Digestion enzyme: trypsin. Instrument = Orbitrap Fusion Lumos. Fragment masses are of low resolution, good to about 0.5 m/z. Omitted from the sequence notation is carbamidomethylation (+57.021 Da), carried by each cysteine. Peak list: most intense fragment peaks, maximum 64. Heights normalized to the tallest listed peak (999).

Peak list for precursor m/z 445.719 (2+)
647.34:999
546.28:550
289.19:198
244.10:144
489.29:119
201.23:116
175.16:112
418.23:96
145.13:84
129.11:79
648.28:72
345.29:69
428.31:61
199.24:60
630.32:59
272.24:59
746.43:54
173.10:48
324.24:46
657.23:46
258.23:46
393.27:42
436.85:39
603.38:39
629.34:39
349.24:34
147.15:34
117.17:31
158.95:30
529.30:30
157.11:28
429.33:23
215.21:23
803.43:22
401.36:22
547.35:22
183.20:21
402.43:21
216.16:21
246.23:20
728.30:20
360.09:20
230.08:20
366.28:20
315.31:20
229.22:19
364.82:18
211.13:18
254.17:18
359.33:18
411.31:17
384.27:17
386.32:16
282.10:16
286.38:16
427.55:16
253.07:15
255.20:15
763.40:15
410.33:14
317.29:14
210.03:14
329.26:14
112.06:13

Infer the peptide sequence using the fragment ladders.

Precursor m/z 445.719 at 2+ works out to 889.423 Da neutral mass.

Start at 19.018 (water plus a proton) and follow the y series from the C-terminus:
y1 175.16: +156.14 = R
y2 289.19: +114.03 = N
y3 418.23: +129.04 = E
y4 489.29: +71.06 = A
y5 546.28: +56.99 = G
y6 647.34: +101.06 = T
y7 746.43: +99.09 = V
y8 803.43: +57.00 = G
The whole peptide (MH+) lies 87.00 above the last y ion, matching S

Reading from the N-terminal end, the b series starts at a proton (1.007):
b2 145.13: +144.12 = a gap consistent with G + S
b3 244.10: +98.97 = V
b4 345.29: +101.19 = T

The matched peptide reads SGVTGAENR and has a calculated mass of 889.425 Da.

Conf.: 99%
Marked peaks: a2 (117.17), b2 (145.13), y1-H2O (157.11), y1 (175.16), b3 (244.10), y2-NH3 (272.24), y2 (289.19), y6++ (324.24), b4 (345.29), y3 (418.23), parent-H2O++ (436.85), y4 (489.29), y5-NH3 (529.30), y5 (546.28), y5 isotope (547.35), y6-H2O (629.34), y6-NH3 (630.32), y6 (647.34), y6 isotope (648.28), y7 (746.43), y8 (803.43)